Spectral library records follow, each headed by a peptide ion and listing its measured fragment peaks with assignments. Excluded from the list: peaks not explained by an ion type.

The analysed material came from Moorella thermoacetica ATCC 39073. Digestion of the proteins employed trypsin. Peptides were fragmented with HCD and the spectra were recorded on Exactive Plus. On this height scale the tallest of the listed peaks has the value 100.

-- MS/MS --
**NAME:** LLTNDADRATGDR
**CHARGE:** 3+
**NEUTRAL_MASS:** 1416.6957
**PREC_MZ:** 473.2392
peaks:
112.087 5 (imm. R-NH3)
158.091 5 (y1-NH3)
175.119 47 (y1)
199.180 55 (a2)
216.098 6 (y4-NH3++)
227.175 12 (b2)
311.171 6 (int(LTN-H2O))
329.181 4 (int(LTN))
338.180 27 (y6++)
431.212 31 (y8++)
488.725 11 (y9++)
519.252 6 (y5)
537.232 4 (y10-NH3++)
545.746 17 (y10++)
587.264 5 (y11-H2O++)
587.762 7 (y11-NH3++)
596.270 100 (y11++)
628.331 18 (b6)
643.807 10 (y12-H2O++)
652.811 29 (y12++)
Estimated probability: 0.99

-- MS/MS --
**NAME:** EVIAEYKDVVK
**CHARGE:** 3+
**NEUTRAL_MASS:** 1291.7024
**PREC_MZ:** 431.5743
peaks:
102.055 17 (a1)
129.102 69 (y1-H2O)
130.086 38 (y1-NH3)
136.076 21 (imm. Y)
147.113 60 (y1)
157.134 27 (int(IA-CO))
173.092 34 (int(AE-CO))
173.128 25 (y3++)
185.128 25 (int(IA))
201.087 27 (int(AE))
201.123 44 (a2)
211.108 14 (b2-H2O)
215.103 4 (int(DV))
229.117 7 (b2)
246.181 13 (y2)
292.165 8 (int(YK))
314.171 9 (int(IAE))
324.191 9 (b3-H2O)
345.249 14 (y3)
355.537 5 (y9+++)
376.221 31 (y6++)
440.743 9 (y7++)
442.266 7 (y4-H2O)
460.277 18 (y4)
476.261 100 (y8++)
506.260 6 (int(YKDV))
532.802 21 (y9++)
588.373 19 (y5)
751.434 40 (y6)
880.477 19 (y7)
951.513 18 (y8)
Estimated probability: 0.99

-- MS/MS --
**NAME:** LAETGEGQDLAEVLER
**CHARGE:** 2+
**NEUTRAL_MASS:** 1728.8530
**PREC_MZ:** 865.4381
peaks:
157.133 44 (a2)
159.076 10 (int(TG))
175.119 59 (y1)
185.128 73 (b2)
185.164 21 (int(VL-CO))
187.071 17 (int(GE))
201.086 11 (int(AE))
213.086 16 (int(ET-H2O))
213.159 11 (int(VL))
231.097 21 (int(ET))
244.092 17 (int(QD))
284.123 11 (int(AET-H2O))
302.133 13 (int(AET))
304.160 15 (y2)
314.171 22 (b3)
397.208 13 (b4-H2O)
415.220 13 (b4)
417.245 34 (y3)
516.313 30 (y4)
645.358 31 (y5)
716.394 47 (y6)
829.480 36 (y7)
944.504 51 (y8)
1072.566 19 (y9)
1129.583 100 (y10)
1258.626 24 (y11)
1315.649 62 (y12)
1416.697 37 (y13)
Estimated probability: 0.99